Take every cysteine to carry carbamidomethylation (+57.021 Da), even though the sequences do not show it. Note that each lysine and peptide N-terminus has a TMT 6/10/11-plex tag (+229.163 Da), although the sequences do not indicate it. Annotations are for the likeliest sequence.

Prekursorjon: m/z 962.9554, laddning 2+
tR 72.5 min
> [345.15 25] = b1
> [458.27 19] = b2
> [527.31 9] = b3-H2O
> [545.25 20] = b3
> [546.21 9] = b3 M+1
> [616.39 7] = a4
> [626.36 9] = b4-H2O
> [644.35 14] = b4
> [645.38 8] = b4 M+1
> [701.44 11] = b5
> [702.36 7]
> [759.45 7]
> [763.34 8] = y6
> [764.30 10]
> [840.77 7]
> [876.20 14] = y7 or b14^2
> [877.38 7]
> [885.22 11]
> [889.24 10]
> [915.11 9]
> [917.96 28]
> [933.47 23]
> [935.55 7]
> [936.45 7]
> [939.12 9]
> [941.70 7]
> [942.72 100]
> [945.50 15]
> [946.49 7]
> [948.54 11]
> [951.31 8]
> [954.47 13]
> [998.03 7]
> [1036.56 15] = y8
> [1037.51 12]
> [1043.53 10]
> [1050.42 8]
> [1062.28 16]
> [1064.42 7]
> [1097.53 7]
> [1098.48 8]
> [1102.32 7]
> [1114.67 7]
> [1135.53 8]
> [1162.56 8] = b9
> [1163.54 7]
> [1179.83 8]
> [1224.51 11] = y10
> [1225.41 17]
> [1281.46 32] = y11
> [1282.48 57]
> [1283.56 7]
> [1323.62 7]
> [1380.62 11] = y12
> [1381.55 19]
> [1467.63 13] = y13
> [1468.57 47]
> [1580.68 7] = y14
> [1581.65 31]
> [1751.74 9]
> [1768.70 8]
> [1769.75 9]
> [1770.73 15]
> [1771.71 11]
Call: DISVGGMCICYGHAR (very high, 99%)
Modifications: only the fixed ones
Backbone bonds with an ion: 7 of 14
Source protein: Laminin subunit alpha-2 (LAMA2, P24043)
Protein positions: 280-294

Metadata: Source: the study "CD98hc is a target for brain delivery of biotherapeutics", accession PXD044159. The sample under study is from Homo sapiens. Protein digestion was performed with trypsin. Instrument: Orbitrap Fusion; fragmentation: CID. Fragment masses are of low resolution, good to about 0.5 m/z.